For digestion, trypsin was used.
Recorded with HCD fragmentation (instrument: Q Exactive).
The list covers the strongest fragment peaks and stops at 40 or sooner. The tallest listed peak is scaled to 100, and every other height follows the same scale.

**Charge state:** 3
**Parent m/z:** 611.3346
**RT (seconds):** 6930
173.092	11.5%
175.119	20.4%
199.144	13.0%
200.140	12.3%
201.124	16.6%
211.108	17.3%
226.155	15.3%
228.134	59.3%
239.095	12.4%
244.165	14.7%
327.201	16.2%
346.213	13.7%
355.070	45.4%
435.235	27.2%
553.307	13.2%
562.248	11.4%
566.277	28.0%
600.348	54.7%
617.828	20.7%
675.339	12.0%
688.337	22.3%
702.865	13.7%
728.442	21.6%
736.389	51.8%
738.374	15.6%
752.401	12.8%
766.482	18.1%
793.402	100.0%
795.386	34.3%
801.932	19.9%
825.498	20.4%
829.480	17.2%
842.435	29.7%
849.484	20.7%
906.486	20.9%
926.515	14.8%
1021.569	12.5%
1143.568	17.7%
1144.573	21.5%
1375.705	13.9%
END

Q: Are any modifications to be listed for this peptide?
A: Yes. To report: carbamidomethylation on C8.

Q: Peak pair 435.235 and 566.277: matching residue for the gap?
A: The spacing comes out at 131.042. That corresponds to methionine (M), residue mass 131.040.

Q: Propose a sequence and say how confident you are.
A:
1. ISQKPIVC[Carbamidomethyl]IGGIMPYR, probability 99%

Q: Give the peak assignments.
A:
  175.119 y1
  201.124 b2
  228.134 int IGG
  435.235 y3
  566.277 y4
  736.389 y6
  766.482 b7
  793.402 y7
  906.486 y8
  926.515 b8
  1375.705 y12